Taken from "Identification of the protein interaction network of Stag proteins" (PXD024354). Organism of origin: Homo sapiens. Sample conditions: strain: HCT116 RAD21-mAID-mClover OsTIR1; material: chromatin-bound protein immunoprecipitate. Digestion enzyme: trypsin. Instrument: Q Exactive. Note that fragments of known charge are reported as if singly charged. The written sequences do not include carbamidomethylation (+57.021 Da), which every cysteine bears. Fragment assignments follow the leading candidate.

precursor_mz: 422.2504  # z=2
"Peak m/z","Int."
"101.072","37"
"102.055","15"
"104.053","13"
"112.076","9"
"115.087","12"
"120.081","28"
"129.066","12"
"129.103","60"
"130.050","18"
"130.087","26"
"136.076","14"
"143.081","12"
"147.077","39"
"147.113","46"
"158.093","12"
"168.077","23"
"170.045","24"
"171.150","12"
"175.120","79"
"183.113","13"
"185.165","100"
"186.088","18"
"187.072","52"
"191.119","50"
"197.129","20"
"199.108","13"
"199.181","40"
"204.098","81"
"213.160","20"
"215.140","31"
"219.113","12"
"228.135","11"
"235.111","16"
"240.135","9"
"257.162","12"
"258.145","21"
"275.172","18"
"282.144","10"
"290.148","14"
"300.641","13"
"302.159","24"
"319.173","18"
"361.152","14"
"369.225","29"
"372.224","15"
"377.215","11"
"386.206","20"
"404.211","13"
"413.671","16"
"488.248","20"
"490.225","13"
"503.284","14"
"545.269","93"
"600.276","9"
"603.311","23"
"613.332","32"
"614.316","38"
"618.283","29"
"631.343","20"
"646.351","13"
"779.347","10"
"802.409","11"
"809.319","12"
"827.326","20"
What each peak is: 185.165 (a2) | 129.103 (y1-H2O) | 147.113 (y1) | 614.316 (y5-NH3) | 101.072 (Imm-Q) | 613.332 (y5-H2O) | 130.087 (y1-NH3) | 258.145 (y2-NH3) | 631.343 (y5) | 213.160 (b2) | 386.206 (y3-H2O) | 275.172 (y2) | 102.055 (Imm-E) | 503.284 (y4) | 404.211 (y3) | 257.162 (y2-H2O)
Suggested sequence: LVQVEQK
Confidence in the match: 99%
PTMs: none
Elemental formula: C37H66N10O12
Calculated mass: 842.4862 Da
Error: +0.1 ppm
Matched intensity: 31%
Protein match: Nucleolar RNA helicase 2 (DDX21, Q9NR30)
Position in protein: 549-555
Protein's organism: Homo sapiens
Measured neutral mass: 842.486 Da